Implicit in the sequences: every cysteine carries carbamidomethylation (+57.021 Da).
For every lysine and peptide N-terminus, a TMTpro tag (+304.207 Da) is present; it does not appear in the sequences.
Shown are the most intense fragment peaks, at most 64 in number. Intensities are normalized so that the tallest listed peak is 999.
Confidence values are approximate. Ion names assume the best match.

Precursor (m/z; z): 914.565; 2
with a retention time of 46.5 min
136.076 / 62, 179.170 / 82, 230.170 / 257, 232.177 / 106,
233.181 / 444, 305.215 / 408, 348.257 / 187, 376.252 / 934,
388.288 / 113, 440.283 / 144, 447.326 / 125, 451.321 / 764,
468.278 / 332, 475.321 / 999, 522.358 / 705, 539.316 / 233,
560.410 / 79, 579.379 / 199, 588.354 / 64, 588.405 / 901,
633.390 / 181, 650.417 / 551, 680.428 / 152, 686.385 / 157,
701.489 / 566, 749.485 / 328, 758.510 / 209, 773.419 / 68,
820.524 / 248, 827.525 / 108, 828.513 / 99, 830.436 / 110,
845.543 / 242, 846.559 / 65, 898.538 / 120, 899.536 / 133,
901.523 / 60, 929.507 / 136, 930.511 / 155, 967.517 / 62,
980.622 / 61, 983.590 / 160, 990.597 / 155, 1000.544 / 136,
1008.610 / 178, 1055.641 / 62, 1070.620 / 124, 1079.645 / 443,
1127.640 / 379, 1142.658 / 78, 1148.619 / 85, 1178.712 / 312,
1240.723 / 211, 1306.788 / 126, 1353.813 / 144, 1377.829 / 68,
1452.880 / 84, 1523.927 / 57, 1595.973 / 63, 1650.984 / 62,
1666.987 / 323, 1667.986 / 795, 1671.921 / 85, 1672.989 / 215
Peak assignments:
* 475.321 = b2
* 376.252 = b1
* 588.405 = b3
* 451.321 = y1
* 522.358 = y2
* 701.489 = b4
* 650.417 = y3
* 1079.645 = b8
* 305.215 = whole tag
* 1127.640 = y8
* 749.485 = y4
* 1178.712 = b9
* 820.524 = y5
* 845.543 = b6
* 1240.723 = y9
* 758.510 = b5
* 348.257 = a1
* 633.390 = y3-NH3
* 1008.610 = b7
* 983.590 = y6
* 990.597 = b7-H2O
* 1353.813 = y10
* 447.326 = a2
* 1070.620 = y7
* 827.525 = b6-H2O
* 1452.880 = y11
* 560.410 = a3
* 136.076 = immonium Y
Hits:
1) AVLLGSYAVQAK (0.99)
Modifications: only the fixed ones | Molecular formula: C72[13C]14H144N16[15N]4O22 | Theoretical neutral mass: 1827.1115 Da | Intensity explained: 64% | Cleavages seen: 11 of 11 | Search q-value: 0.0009 | From protein: Ezrin (EZR, P15311) | Species: Homo sapiens | Observed mass: 1827.115 Da | Order not fixed by the main ion series: none

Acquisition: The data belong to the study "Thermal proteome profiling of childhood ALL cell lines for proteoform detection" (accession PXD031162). Sample organism: Homo sapiens. Recorded for this sample: material: cells; health: childhood B cell precursor acute lymphoblastic leukemia; extract: soluble protein after heat treatment; fraction: 56. The protease here was trypsin. Data were collected with HCD fragmentation on Q Exactive HF.